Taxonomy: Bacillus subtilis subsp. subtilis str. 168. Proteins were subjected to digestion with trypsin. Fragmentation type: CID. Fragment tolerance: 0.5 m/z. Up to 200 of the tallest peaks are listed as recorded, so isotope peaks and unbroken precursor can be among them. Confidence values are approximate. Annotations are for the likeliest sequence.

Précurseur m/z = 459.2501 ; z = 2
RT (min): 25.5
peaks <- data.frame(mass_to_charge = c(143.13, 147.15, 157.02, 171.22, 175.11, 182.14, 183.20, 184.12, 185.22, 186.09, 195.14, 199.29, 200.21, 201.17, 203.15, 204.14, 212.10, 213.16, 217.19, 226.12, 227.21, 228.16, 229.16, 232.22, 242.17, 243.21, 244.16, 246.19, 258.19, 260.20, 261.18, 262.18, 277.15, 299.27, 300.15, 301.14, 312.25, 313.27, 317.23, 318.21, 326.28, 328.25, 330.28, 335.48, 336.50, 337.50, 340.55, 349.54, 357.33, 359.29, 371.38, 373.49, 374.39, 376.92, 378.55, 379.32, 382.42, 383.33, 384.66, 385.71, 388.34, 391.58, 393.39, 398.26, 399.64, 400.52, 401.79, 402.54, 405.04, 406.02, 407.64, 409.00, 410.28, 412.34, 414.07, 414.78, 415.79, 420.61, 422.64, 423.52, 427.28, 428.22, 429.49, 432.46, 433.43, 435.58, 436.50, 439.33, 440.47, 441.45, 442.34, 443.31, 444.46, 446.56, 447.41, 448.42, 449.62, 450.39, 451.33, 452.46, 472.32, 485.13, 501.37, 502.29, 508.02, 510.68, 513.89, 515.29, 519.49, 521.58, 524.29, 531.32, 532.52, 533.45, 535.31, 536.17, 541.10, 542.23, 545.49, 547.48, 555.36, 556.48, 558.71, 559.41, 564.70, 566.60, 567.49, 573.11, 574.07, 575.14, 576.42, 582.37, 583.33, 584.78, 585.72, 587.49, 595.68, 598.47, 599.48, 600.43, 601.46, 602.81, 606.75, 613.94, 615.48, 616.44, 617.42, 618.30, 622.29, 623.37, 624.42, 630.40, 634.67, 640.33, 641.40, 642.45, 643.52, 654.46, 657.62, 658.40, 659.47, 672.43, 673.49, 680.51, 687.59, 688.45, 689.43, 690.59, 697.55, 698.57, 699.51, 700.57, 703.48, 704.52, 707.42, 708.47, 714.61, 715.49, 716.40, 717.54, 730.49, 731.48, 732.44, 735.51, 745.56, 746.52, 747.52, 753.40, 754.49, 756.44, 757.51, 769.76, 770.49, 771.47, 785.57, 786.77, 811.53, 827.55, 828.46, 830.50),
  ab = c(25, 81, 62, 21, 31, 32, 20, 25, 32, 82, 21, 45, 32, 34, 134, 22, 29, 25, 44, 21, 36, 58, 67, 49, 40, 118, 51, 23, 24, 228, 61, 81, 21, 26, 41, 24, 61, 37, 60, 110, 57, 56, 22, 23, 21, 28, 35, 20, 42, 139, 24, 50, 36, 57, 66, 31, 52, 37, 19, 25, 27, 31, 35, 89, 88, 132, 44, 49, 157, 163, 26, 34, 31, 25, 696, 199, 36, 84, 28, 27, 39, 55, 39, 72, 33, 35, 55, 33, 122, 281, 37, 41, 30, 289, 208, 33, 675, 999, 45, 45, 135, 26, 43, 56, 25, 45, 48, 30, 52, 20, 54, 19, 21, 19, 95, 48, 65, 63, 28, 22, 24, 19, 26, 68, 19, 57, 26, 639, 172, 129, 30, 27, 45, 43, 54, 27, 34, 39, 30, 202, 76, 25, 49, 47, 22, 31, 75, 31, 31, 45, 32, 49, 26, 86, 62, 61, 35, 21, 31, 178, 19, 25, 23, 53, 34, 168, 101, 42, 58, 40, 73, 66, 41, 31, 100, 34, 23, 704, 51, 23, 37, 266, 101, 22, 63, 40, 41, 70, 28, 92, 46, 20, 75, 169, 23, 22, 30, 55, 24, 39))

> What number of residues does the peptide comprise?
Residue count: 8.

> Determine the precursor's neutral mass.
First m/z − 1.00728, then × 2: 916.486 Da.

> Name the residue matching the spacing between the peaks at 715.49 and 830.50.
The observed gap, 115.01, agrees with the residue mass of aspartate (D), 115.03.

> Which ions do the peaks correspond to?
[(147.15, "y1+ +K"), (260.20, "y2+ +L"), (359.29, "y3+ +V"), (472.32, "y4+ +L"), (600.43, "y5+ +Q"), (715.49, "y6+ +D"), (830.50, "y7+ +D"), (203.15, "b2+ +SD"), (318.21, "b3+ +D"), (658.40, "b6+ +QLV"), (771.47, "b7+ +L"), (243.21, "y2-NH3+"), (300.15, "b3-H2O+"), (640.33, "b6-H2O+"), (175.11, "a2+"), (450.39, "precursor-H2O++"), (601.46, "y5+ isotope"), (659.47, "b6+ isotope"), (716.40, "y6+ isotope")]

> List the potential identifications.
SDDQLVLK
How sure: 99%
Other candidates: none in contention

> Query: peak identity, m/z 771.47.
m/z 771.47 is assigned as b7+, that is, the first 7 residues (SDDQLVL), charge 1+.

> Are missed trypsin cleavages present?
It has none.